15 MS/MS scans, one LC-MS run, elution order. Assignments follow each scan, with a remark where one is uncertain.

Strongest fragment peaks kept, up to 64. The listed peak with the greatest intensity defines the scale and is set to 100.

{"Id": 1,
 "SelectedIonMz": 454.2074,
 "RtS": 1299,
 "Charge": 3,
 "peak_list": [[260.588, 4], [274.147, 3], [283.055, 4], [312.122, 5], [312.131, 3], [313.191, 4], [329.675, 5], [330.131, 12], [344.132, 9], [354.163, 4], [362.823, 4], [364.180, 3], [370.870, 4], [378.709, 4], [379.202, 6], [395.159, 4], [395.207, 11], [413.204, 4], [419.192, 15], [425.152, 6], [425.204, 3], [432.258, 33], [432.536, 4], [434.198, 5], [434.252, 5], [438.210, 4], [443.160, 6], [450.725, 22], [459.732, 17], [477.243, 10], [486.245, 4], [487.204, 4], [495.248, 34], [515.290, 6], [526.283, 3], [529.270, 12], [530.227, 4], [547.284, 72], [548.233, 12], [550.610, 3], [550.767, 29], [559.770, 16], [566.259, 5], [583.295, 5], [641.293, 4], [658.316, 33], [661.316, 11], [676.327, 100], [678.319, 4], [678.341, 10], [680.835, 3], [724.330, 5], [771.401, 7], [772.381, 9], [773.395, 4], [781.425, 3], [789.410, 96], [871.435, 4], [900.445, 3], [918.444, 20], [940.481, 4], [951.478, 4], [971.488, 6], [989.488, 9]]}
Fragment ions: y3 +ERK = 432.26, y4 +D = 547.28, y4^2 = 274.15, y5 +E = 676.33, y6 +L = 789.41, y6^2 = 395.21, y7 +E = 918.44, y7^2 = 459.73, y8 +A = 989.49, y8^2 = 495.25, y9^2 +E = 559.77, b4 = 443.16, y4-H2O = 529.27, y5-H2O = 658.32, y6-H2O = 771.40, y6-NH3 = 772.38, y7-H2O = 900.45, y7-H2O^2 = 450.73, y8-H2O = 971.49, y8-H2O^2 = 486.25, y9-H2O^2 = 550.77, b4-H2O = 425.15, a3 = 344.13, int(EAE) = 330.13, int(ELED) = 487.20
Peptide: E(-h2o)MEAELEDERK
Confidence in the match: low, 50%
Other candidates: EME(-h2o)AELEDERK [low, 40%]
These differ only in where the modification sits.

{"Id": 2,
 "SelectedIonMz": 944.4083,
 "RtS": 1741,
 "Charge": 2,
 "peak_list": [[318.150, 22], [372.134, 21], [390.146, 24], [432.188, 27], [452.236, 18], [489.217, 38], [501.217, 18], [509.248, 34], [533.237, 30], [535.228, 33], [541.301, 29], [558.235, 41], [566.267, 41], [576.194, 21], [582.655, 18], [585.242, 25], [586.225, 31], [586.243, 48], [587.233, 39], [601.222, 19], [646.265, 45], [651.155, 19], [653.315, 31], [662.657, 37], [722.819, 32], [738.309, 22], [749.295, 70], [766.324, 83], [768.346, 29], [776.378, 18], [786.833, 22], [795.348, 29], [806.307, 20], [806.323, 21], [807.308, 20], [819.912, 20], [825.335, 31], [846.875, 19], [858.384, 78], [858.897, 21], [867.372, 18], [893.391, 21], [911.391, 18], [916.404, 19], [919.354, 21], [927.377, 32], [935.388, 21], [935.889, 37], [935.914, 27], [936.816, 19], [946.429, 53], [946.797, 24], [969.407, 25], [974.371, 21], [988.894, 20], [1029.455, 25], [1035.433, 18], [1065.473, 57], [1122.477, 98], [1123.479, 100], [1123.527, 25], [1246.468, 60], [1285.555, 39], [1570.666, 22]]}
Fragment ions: y5 = 509.25, y6 +G = 566.27, y11 = 911.39, y13 +PG = 1065.47, y13^2 = 533.24, y14 +G = 1122.48, y15 +Y = 1285.56, y19 = 1570.67, y20^2 +Y = 867.37, b3 +GPY = 318.15, b5 +GG = 432.19, b6 +G = 489.22, b8 +NY = 766.32, y11-H2O = 893.39, b7-H2O = 585.24, b7-NH3 = 586.23, b8-NH3 = 749.30, b9-NH3 = 806.31, p-H2O^2 = 935.39, p-NH3^2 = 935.89, b9-NH3+i = 807.31, y14+i = 1123.48
Peptide: GPYGGGNYGPGGSGGSGGYGGR
Confidence in the match: high, 90%

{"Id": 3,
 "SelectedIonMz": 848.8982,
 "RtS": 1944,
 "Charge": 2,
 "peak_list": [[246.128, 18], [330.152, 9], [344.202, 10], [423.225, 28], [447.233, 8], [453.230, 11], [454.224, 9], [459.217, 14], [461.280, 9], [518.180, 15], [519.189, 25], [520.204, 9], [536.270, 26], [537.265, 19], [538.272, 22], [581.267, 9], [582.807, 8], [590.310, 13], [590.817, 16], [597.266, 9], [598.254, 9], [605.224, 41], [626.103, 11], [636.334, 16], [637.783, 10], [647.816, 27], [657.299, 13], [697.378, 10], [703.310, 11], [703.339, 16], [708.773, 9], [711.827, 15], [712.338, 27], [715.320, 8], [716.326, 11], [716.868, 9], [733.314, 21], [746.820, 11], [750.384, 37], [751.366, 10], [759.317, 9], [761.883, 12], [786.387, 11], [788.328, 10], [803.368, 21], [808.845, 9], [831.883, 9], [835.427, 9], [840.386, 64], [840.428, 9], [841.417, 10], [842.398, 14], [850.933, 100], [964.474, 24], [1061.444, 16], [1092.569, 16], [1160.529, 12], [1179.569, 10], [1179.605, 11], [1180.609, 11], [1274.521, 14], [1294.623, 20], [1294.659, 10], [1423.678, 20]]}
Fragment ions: y3 +FEK = 423.23, y4 +N = 537.27, y5 +V = 636.33, y6 +N = 750.38, y8 +DV = 964.47, y9 +K = 1092.57, y10 +S = 1179.61, y10^2 = 590.31, y11 +D = 1294.62, y11^2 = 647.82, y12 +E = 1423.68, y12^2 = 712.34, y13^2 +V = 761.88, b5 = 605.22, b6 +K = 733.31, b9 +DVN = 1061.44, b10 +V = 1160.53, b11^2 +N = 637.78, y9-NH3^2 = 538.27, y12-H2O^2 = 703.34, b6-H2O = 715.32, a2 = 246.13, p-NH3^2 = 840.39, y10^2+i = 590.82, y10+i = 1180.61
Peptide: C(pam)VEDSKDVNVNFEK
Confidence in the match: very high, 99%

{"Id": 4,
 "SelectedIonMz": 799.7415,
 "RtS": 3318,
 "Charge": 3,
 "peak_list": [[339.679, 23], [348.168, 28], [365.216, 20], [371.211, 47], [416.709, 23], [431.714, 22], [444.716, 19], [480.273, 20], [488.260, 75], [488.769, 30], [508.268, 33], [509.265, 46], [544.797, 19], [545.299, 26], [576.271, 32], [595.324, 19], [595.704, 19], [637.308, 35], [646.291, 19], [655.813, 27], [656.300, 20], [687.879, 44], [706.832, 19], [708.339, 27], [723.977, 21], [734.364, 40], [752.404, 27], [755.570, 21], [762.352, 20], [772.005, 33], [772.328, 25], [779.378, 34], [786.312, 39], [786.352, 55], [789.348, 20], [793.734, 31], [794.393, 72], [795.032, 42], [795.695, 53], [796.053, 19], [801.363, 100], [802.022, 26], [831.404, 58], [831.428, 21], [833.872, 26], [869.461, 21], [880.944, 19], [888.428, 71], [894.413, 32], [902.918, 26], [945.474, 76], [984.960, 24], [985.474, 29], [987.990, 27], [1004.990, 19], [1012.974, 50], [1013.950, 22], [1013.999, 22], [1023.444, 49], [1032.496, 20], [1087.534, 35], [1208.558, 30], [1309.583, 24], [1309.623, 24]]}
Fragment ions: none made
Peptide: none found

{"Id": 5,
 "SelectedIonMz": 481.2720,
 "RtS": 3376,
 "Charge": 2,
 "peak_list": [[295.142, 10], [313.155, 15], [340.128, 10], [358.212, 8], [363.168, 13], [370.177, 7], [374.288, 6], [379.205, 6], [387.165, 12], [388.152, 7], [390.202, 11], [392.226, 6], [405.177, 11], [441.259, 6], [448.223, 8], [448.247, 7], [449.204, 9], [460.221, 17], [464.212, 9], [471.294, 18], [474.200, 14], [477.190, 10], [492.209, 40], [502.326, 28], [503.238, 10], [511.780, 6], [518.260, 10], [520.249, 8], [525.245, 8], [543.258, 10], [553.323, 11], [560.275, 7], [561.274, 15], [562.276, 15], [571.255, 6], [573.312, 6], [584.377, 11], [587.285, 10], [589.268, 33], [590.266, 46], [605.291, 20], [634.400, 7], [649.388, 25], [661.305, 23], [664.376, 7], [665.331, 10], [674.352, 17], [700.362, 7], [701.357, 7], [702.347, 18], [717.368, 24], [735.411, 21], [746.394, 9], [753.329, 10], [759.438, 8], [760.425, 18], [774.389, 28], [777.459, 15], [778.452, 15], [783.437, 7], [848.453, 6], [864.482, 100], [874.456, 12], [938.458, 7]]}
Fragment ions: y4 = 502.33, y5 +F = 649.39, y6 +Q = 777.46, y7 +S = 864.48, b3 +PSQ = 313.16, b4 +F = 460.22, b5 +E = 589.27, b6 +L = 702.35, y6-H2O = 759.44, y6-NH3 = 760.43, b3-H2O = 295.14, b5-H2O = 571.26, a6 = 674.35, int(SQF) = 363.17, int(QFE-H2O) = 387.17, int(FEL) = 390.20, int(QFE) = 405.18, int(SQFE) = 492.21, int(QFEL) = 518.26
Peptide: PSQFELLK
Confidence in the match: very high, 99%

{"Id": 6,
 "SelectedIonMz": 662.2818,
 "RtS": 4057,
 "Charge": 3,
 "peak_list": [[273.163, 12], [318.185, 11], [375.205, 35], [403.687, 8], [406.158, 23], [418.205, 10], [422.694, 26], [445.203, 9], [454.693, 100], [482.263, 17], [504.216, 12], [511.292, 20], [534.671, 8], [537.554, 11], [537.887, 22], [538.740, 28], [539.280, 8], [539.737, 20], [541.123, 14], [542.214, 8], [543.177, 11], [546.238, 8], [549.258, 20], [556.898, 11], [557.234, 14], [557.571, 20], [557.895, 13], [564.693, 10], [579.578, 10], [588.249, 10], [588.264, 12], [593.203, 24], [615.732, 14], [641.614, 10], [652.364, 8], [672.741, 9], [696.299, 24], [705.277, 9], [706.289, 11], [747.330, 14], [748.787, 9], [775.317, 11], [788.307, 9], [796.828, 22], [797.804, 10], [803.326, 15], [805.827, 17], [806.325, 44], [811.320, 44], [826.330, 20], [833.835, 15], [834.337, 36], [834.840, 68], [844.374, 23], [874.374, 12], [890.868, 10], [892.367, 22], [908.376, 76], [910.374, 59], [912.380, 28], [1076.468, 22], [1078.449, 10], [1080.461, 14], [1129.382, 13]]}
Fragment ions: y5 = 549.26, y6 +M(ox) = 696.30, y7 +D = 811.32, y8 +P = 908.38, y8^2 = 454.69, y10 +PA = 1076.47, y10^2 = 538.74, y11^2 +V = 588.26, y15^2 = 805.83, y16^2 +G = 834.34, y17^2 +I = 890.87, b3 +GFI = 318.19, b4 +G = 375.21, y4-NH3 = 445.20, y7-CH4SO = 747.33, y8-CH4SO^2 = 422.69, y14-NH3^2 = 748.79, y15-H2O^2 = 796.83, y16^2+i = 834.84
Peptide: GFIGPGIDVPAPDM(ox)STGER + an iron(III) ion in place of three protons (+52.911 Da) (site open)
Confidence in the match: high, 90%

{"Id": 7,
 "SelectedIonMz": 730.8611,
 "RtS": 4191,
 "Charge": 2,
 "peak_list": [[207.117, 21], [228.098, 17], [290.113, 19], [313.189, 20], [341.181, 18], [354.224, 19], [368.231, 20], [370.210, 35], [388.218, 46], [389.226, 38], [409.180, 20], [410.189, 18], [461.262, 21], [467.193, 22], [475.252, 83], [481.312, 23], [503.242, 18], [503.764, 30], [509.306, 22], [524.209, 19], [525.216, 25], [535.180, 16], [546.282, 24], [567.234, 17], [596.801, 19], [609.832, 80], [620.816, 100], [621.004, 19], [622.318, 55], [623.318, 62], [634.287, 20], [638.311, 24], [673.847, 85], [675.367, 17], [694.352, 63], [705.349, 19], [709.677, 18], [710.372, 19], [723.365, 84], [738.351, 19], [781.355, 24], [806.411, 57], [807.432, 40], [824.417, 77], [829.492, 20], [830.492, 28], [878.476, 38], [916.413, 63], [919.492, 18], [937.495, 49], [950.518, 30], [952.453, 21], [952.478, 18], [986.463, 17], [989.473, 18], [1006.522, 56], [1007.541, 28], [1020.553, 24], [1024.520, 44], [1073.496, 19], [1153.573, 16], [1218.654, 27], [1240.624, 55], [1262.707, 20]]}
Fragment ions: y4 = 388.22, y5 +S = 475.25, y6 +F = 622.32, y7 +T = 723.37, y8 +T = 824.42, y9 +L = 937.50, y10 +S(-h2o) = 1006.52, y10^2 = 503.76, y12 +SF = 1240.62, y12^2 = 620.82, b5 = 524.21, b7 +LT = 738.35, b9 +TF = 986.46, b10 +S = 1073.50, y4-H2O = 370.21, y7-H2O = 705.35, y8-H2O = 806.41, y9-H2O = 919.49, b3-H2O = 290.11, int(YSFS(-h2o)) = 467.19
Peptide: GYSFS(-h2o)LTTFSPSGK
Confidence in the match: moderate, 70%
Other candidates: GYSFSLT(-h2o)TFSPSGK [very low, 10%]; GYS(-h2o)FSLTTFSPSGK [very low, 5%]
These differ only in where the modification sits.

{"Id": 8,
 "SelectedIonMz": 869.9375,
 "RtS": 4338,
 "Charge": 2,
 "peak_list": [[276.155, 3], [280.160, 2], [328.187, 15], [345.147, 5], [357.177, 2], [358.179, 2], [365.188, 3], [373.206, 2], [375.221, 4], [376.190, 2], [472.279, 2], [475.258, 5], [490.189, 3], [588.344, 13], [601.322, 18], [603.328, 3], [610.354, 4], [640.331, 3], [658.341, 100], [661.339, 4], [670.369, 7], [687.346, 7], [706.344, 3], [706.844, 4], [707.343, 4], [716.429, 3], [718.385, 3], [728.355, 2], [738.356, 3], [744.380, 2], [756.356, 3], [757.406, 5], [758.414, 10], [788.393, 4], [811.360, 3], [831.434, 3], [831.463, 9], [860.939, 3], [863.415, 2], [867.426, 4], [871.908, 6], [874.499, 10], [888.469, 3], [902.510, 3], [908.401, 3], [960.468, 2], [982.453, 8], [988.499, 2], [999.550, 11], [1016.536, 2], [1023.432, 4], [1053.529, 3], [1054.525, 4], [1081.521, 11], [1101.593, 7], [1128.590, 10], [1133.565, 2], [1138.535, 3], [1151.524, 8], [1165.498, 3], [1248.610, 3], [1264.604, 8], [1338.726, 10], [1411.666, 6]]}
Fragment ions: y2 +EK = 276.16, y3 +V = 375.22, y5 +PE = 601.32, y6 +G = 658.34, y7 +V = 757.41, y8 +C(triox) = 908.40, y9 +D = 1023.43, y10 +K = 1151.52, y11 +L = 1264.60, y12 +F = 1411.67, y12^2 = 706.34, b3 +DVL = 328.19, b4 +F = 475.26, b5 +L = 588.34, b6 +K = 716.43, b7 +D = 831.46, b8 +C(triox) = 982.45, b9 +V = 1081.52, b10 +G = 1138.54, y6-H2O = 640.33, a9 = 1053.53, p-H2O^2 = 860.94, y12^2+i = 706.84, y12^2+2i = 707.34
Peptide: DVLFLKDC(triox)VGPEVEK
Confidence in the match: high, 90%

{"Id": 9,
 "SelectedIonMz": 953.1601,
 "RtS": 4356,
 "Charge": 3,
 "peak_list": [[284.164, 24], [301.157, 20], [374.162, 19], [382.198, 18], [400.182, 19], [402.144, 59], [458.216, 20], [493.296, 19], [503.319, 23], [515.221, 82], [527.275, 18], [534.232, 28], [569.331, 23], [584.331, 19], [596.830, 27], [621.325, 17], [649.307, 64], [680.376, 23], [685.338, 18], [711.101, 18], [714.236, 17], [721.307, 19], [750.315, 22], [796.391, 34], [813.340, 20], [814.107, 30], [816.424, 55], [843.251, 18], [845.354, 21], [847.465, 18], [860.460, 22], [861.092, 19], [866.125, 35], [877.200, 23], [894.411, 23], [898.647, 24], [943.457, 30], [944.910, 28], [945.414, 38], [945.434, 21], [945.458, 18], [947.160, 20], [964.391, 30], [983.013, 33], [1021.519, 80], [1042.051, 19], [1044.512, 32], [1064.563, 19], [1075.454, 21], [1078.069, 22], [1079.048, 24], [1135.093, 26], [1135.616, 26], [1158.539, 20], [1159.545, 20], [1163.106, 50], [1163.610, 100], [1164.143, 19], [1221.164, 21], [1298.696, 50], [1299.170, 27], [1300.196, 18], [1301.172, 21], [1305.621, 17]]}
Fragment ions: y5 = 503.32, y10 = 1064.56, y11^2 +K = 596.83, y19^2 = 1021.52, y20^2 +I = 1078.07, y22^2 +GL = 1163.11, y25^2 +GTI = 1298.70, y25^3 = 866.13, b8 = 816.42, b4-H2O = 402.14, b5-H2O = 515.22, b7-H2O = 685.34, p-H2O^3 = 947.16, y22^2+i = 1163.61
Peptide: SC(pam)GTIGLIHAVANNQDKLGFEDGSVLK
Confidence in the match: high, 90%

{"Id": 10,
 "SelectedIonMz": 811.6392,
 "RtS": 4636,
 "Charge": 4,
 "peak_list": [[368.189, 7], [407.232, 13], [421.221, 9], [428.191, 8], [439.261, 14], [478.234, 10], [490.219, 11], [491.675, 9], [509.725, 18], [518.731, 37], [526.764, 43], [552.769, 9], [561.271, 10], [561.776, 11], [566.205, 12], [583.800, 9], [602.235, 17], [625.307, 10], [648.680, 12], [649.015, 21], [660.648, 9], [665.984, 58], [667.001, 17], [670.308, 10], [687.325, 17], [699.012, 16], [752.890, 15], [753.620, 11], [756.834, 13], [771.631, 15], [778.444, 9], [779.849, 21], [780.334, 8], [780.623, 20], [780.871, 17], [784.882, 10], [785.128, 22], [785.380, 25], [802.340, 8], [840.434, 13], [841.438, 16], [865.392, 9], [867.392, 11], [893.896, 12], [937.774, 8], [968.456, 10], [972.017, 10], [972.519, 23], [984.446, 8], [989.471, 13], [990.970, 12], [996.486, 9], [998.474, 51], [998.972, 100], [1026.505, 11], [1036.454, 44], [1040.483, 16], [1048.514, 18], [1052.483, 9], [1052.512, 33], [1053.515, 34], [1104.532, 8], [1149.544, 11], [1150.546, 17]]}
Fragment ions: y7 = 840.43, y8^2 +D = 478.23, y9 +P = 1052.51, y9^2 = 526.76, y13^2 = 752.89, y17^2 = 998.47, y17^3 = 665.98, y18^3 +V = 699.01, y19^2 +I = 1104.53, b7 = 865.39, b9 +NG = 1036.45, b10 +I = 1149.54, y17-H2O^2 = 989.47, int(QQNG) = 428.19, y17^2+i = 998.97, y9+i = 1053.52
Peptide: YASIC(pam)QQNGIVPIVEPEILPDGDHDLKR and an iron(III) ion in place of three protons (+52.911 Da), position not fixed by the fragments
Confidence in the match: low, 40%

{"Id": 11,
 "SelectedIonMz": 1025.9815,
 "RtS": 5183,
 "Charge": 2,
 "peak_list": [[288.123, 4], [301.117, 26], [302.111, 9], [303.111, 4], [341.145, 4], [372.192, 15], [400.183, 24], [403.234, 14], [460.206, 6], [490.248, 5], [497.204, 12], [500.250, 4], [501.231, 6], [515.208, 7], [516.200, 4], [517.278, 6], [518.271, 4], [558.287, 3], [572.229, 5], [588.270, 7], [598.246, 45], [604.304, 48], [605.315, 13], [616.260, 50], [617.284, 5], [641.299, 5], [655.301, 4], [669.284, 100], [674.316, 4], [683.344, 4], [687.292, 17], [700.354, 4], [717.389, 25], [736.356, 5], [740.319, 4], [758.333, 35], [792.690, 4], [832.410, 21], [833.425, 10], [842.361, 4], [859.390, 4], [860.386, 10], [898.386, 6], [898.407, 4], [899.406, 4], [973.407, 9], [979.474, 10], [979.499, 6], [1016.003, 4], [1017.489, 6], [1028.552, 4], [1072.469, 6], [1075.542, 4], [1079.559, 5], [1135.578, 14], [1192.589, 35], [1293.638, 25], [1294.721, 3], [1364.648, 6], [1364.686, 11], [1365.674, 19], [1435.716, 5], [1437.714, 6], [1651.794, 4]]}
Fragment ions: y3 +LDR = 403.23, y4 +N = 517.28, y5 +S = 604.30, y6 +I = 717.39, y7 +D = 832.41, y8 +F = 979.47, y10 +GV = 1135.58, y11 +G = 1192.59, y12 +T = 1293.64, y13 +A = 1364.69, y14 +A = 1435.72, y16 +DT = 1651.79, b4 = 301.12, b5 +V = 400.18, b6 +D = 515.21, b7 +T = 616.26, b8 +A = 687.29, b9 +A = 758.33, b10 +T = 859.39, b12 +GG = 973.41, b13 +V = 1072.47, y4-NH3 = 500.25, y6-NH3 = 700.35, b6-H2O = 497.20, b7-H2O = 598.25, b8-H2O = 669.28, b9-H2O = 740.32, b11-H2O = 898.39, p-NH3^2 = 1017.49
Peptide: (fo)-GTGGVDTAATGGVFDISNLDR
Confidence in the match: high, 90%

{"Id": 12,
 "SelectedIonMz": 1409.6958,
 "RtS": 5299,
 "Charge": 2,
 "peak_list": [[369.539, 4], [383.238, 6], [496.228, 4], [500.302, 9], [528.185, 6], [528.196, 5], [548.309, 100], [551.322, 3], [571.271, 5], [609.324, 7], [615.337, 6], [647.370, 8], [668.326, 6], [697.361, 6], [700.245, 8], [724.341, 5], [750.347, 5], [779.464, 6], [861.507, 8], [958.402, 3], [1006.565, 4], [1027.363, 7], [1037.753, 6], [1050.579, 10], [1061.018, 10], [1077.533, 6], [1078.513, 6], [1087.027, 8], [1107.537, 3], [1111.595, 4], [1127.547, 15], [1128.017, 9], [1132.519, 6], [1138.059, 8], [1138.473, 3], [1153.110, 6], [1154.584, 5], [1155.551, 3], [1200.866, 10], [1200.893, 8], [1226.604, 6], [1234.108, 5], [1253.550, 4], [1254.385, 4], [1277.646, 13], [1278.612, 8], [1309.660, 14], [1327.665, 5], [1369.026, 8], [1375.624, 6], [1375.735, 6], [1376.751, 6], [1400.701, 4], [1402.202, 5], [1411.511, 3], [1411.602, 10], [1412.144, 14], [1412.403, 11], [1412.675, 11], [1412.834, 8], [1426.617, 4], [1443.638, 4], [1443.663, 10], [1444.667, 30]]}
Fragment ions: y5 = 548.31, y6 +V = 647.37, y8 +LT = 861.51, y14 = 1375.74, b5 = 571.27, b8 +EEE = 958.40, b12 = 1443.66, b23^2 = 1234.11, b24^2 +S = 1277.65, b12-NH3 = 1426.62, b20-H2O^2 = 1077.53, b21-NH3^2 = 1127.55, p-H2O^2 = 1400.70
Peptide: QLEEAEEERTEVPGATSTLTVPVSVF
Confidence in the match: moderate, 75%

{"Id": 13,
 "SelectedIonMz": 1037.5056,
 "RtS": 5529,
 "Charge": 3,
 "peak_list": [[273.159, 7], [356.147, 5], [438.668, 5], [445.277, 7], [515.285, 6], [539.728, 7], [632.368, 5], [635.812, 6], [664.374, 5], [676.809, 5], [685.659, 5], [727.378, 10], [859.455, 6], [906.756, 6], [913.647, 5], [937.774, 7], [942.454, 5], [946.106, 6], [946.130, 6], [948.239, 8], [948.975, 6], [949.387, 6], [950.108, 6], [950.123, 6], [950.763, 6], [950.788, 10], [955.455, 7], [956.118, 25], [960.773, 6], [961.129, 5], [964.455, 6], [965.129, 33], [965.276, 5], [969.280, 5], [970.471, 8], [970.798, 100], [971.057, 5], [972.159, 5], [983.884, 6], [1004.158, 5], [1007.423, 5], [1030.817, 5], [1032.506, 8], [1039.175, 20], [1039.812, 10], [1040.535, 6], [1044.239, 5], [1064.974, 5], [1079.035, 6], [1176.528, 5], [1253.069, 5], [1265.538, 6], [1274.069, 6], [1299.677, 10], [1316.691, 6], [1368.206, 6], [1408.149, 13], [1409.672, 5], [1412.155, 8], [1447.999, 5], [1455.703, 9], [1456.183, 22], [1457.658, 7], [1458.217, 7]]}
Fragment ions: y4 = 445.28, y28^2 = 1455.70, y28^3 = 970.80
Peptide: TVPPAVTGITFLSGGQSEEEASINLNAINK with an iron(III) ion in place of three protons (+52.911 Da); the site is not settled
Confidence in the match: low, 40%

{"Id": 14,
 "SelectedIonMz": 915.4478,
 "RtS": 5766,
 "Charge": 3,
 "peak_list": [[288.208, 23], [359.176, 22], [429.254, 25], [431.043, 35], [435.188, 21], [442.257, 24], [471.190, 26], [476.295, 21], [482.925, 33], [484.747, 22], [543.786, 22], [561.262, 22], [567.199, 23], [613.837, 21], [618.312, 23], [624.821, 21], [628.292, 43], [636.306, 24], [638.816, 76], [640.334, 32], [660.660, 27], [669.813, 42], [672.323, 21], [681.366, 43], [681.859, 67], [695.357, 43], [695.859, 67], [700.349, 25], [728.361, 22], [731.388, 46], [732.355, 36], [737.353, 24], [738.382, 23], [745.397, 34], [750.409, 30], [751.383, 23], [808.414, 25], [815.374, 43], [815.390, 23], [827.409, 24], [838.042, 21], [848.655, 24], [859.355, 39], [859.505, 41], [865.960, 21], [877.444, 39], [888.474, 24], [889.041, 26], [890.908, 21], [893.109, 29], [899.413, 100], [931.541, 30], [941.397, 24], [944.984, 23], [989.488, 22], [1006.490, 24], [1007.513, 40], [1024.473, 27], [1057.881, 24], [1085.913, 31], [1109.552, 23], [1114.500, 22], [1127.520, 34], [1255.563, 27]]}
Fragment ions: none made
Peptide: unidentified

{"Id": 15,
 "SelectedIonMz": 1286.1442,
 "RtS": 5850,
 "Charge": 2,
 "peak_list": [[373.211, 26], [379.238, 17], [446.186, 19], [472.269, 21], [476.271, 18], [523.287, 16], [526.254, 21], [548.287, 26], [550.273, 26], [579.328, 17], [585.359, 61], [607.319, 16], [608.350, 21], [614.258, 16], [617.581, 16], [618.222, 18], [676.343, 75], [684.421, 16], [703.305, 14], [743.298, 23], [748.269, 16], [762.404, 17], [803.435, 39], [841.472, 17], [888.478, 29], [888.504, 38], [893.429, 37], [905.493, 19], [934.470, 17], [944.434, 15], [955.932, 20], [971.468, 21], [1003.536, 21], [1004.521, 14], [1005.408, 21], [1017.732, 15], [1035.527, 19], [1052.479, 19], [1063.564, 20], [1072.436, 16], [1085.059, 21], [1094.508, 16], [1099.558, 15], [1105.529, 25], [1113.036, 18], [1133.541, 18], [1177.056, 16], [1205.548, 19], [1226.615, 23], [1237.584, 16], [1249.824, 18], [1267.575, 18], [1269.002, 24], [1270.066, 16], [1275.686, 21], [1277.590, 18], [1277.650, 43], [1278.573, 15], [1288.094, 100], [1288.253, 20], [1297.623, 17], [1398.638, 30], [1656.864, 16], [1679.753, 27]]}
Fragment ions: y4 = 548.29, y5 +Q = 676.34, y7 +LV = 888.50, y8 +D = 1003.54, y16^2 = 934.47, b5 = 607.32, b7 +PV = 803.44, b11 = 1297.62, b12 +T = 1398.64, b20-H2O^2 = 1133.54, a5 = 579.33, p-NH3^2 = 1277.65
Peptide: LQVEHPVTEC(triox)ITGLDLVQEMIR
Confidence in the match: very low, 35%

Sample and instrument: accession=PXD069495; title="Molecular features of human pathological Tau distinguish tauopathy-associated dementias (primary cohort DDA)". Organism of origin: Homo sapiens. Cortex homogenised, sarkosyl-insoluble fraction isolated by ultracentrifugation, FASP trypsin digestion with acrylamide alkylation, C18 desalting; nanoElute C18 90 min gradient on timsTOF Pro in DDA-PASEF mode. Conditions of this sample: material: cerebral cortex; clinical group: chronic traumatic encephalopathy; extract: sarkosyl-insoluble fraction. Digested with trypsin. Mass spectrometer used: timsTOF Pro.